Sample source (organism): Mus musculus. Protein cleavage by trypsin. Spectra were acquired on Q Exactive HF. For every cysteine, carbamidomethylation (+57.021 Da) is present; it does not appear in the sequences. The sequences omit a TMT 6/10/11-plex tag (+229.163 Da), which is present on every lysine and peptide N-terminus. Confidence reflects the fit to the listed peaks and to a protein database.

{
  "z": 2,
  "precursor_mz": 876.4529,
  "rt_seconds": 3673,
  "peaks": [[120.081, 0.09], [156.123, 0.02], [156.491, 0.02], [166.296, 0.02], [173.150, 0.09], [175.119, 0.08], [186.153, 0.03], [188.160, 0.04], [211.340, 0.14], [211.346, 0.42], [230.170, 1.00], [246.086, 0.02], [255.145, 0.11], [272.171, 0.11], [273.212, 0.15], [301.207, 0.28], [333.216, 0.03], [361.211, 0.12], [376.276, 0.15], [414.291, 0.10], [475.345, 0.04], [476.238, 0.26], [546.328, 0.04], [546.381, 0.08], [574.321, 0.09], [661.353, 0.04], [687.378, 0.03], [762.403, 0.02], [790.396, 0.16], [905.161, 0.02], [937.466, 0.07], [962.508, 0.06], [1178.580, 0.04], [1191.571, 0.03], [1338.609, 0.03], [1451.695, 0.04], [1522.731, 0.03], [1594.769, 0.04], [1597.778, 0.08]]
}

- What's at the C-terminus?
  R, that is, arginine.

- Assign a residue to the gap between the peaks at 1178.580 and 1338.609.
  Gap 160.029: cysteine (C) with carbamidomethylation, residue mass 160.031.

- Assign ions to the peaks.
  120.08 -> imm. F, 175.12 -> y1, 230.17 -> whole tag, 255.15 -> y2-NH3, 272.17 -> y2, 273.21 -> a1, 301.21 -> b1, 414.29 -> b2, 546.33 -> a3, 574.32 -> b3, 661.35 -> b4, 687.38 -> y7, 762.40 -> a5, 790.40 -> b5, 937.47 -> b6, 962.51 -> y9, 1178.58 -> y11, 1191.57 -> b9-H2O, 1338.61 -> y12, 1451.70 -> y13

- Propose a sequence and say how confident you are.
  #1 ALCSEFQGSVATPR (0.99)

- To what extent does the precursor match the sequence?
  The calculated m/z equals 876.4510; accordingly, the error equals +2.1 ppm.

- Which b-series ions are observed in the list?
  b1, b2, b3, b4, b5 and b6.